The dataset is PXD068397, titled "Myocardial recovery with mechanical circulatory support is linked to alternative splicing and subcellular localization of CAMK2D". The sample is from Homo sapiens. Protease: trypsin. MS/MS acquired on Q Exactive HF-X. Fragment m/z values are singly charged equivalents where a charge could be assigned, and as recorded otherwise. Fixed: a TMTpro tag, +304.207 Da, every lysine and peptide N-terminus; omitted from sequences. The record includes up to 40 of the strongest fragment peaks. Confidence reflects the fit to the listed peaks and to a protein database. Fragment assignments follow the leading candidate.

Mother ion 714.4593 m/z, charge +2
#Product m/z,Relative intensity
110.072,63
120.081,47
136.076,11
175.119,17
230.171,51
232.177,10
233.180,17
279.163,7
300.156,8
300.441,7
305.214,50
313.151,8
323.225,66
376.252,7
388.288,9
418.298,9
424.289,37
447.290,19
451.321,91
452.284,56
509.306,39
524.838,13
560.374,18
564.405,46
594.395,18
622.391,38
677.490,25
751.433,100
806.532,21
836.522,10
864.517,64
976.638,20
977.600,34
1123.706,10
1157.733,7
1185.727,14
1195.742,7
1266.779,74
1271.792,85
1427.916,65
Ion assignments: 120.08 imm. F, 300.16 internal-GIE, 305.21 intact tag, 424.29 a1, 451.32 y1, 452.28 b1, 509.31 b2, 564.41 y2, 594.40 a3, 622.39 b3, 677.49 y3, 751.43 b4, 806.53 y4, 836.52 a5, 864.52 b5, 976.64 y6, 977.60 b6, 1427.92 precursor
Possible sequences: {"FGIEIIK": 0.99}
Modifications: only the fixed ones
Theoretical neutral mass: 1426.9045 Da
Precursor mass error: -0.3 ppm
Explained intensity: 59%
Backbone bonds with an ion: 6 of 6
Protein's organism: Homo sapiens
Precursor neutral mass: 1426.904 Da
Residues whose order the peaks leave open: none